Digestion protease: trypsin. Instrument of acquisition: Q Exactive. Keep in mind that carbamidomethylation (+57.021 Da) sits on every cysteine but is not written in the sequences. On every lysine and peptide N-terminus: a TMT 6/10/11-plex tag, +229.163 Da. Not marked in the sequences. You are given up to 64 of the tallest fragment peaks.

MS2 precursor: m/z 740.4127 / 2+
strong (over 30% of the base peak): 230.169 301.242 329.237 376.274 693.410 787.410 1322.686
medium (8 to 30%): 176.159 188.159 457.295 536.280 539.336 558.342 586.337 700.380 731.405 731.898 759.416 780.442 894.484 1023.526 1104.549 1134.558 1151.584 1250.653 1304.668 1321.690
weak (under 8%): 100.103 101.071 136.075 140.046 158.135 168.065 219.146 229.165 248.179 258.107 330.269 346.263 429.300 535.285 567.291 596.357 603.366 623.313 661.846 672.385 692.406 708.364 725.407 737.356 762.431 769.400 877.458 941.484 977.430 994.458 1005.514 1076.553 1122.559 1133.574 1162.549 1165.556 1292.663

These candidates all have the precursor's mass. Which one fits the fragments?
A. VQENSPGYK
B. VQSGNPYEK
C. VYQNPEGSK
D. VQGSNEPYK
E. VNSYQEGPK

A, which is VQENSPGYK. Matched ions (b and y): 15 for A, 6 for B, 4 for C, 8 for D and 4 for E.

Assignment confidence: 99%
Matched peaks: 101.071 (imm Q), 136.075 (imm Y), 230.169 (cleaved tag), 258.107 (internal QE), 301.242 (a1), 329.237 (b1), 376.274 (y1), 429.300 (a2), 457.295 (b2), 539.336 (y2), 558.342 (a3), 567.291 (y8-H2O^2+), 586.337 (b3), 596.357 (y3), 672.385 (a4), 693.410 (y4), 700.380 (b4), 731.405 (parent-H2O^2+), 731.898 (parent-NH3^2+), 759.416 (a5), 762.431 (y5-H2O), 769.400 (b5-H2O), 780.442 (y5), 787.410 (b5), 877.458 (y6-NH3), 894.484 (y6), 941.484 (b7), 1005.514 (y7-H2O), 1023.526 (y7), 1076.553 (a8), 1104.549 (b8), 1133.574 (y8-H2O), 1134.558 (y8-NH3), 1151.584 (y8)